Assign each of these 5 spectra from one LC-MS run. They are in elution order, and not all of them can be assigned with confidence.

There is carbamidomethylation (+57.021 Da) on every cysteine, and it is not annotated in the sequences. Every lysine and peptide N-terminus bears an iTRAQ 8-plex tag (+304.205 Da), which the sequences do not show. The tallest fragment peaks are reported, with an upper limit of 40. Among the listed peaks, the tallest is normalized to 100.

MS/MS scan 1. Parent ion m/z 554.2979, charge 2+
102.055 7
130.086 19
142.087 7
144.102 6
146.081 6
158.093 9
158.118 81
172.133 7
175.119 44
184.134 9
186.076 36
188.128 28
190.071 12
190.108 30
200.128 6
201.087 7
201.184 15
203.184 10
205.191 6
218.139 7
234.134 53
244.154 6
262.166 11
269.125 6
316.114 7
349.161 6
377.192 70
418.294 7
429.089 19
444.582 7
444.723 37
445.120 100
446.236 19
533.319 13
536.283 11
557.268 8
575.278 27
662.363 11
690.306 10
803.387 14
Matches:
* IDEAAER (very weak)
* LDEAAER (very weak)
* LDEAEAR (very weak)
Annotated peaks, assuming the first: 175.119 y1; 575.278 y5; 446.236 y4; 533.319 b2; 662.363 b3; 690.306 y6; 158.093 y1-NH3; 557.268 y5-H2O; 102.055 imm(E); 418.294 b1

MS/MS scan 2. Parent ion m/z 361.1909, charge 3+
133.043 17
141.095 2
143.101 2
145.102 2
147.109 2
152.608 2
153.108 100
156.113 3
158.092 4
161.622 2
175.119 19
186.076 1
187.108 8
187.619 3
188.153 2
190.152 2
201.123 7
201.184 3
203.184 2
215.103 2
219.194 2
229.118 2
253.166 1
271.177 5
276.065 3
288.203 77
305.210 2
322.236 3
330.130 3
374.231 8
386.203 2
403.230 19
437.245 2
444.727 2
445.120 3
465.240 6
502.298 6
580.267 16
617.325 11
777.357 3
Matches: unknown

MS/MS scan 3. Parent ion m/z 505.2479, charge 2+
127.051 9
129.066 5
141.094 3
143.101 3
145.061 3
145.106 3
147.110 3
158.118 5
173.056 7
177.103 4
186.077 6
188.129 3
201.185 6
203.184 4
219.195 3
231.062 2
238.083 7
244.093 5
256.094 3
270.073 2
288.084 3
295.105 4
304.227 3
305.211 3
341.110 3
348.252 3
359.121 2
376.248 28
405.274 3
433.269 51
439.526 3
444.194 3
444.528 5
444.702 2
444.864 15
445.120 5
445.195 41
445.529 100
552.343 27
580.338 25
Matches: none found

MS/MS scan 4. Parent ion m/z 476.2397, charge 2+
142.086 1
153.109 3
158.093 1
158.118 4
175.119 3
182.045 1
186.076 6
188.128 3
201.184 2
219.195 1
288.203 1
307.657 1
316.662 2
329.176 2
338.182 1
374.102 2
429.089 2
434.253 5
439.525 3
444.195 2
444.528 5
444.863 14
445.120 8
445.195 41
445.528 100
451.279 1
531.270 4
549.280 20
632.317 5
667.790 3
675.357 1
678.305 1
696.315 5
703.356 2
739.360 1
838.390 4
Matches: no confident match

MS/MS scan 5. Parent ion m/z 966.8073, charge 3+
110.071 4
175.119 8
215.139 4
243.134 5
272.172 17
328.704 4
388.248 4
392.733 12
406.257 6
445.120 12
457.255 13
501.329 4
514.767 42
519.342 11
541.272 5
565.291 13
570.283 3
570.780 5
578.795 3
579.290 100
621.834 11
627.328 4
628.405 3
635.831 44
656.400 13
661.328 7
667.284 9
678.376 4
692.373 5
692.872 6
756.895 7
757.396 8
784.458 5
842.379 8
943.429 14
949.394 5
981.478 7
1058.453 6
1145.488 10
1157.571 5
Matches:
* CTYENVSGGLQQGAGWRLSPEER (weak)
Annotated peaks: 565.291 y9++; 757.396 y13++; 175.119 y1

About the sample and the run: Species of origin: Rattus rattus. Digestion was done with trypsin. The spectra come from LTQ Orbitrap Velos, and fragmentation was by HCD.